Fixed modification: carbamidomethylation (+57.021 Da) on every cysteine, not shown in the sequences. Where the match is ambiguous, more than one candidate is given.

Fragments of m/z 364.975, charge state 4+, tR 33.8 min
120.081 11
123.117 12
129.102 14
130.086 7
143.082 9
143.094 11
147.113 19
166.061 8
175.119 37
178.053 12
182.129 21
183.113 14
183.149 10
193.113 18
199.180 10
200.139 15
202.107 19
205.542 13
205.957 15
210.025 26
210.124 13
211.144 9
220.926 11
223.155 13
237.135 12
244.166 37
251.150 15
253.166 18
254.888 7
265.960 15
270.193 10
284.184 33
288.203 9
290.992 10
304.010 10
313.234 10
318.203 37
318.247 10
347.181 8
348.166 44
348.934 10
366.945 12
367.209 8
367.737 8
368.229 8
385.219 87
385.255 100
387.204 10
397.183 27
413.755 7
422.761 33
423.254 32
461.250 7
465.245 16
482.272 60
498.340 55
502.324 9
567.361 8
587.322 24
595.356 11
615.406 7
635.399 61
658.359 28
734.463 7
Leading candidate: LRDPLQVHLPLR
Confidence: high
Elemental formula: C66H113N21O16; Calculated mass: 1455.8674 Da; Share of listed intensity explained: 51%; Bond coverage: 10 of 11; Protein's organism: Homo sapiens; Measured neutral mass: 1455.871 Da
Assigned peaks: 175.119 = y1, 183.149 = internal PL-CO, 193.113 = b3^2, 211.144 = internal PL, 223.155 = internal HL-CO, 237.135 = internal VH, 251.150 = internal HL, 253.166 = b2-NH3, 270.193 = b2, 288.203 = y2, 318.203 = y5^2, 367.209 = b3-H2O, 367.737 = y6^2, 368.229 = y3-NH3, 385.219 = b3, 385.255 = y3, 423.254 = y7-NH3^2, 465.245 = b4-NH3, 482.272 = b4, 498.340 = y4, 567.361 = a5, 595.356 = b5, 635.399 = y5, 734.463 = y6

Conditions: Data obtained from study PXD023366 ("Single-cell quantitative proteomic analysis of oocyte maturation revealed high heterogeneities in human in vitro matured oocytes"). Species: Homo sapiens. Sample details: material: oocyte (single cell); time: germinal vesicle stage; treatment: none (immature). The peptides result from digestion with trypsin. For these measurements the instrument was Q Exactive HF and fragmentation was done by HCD.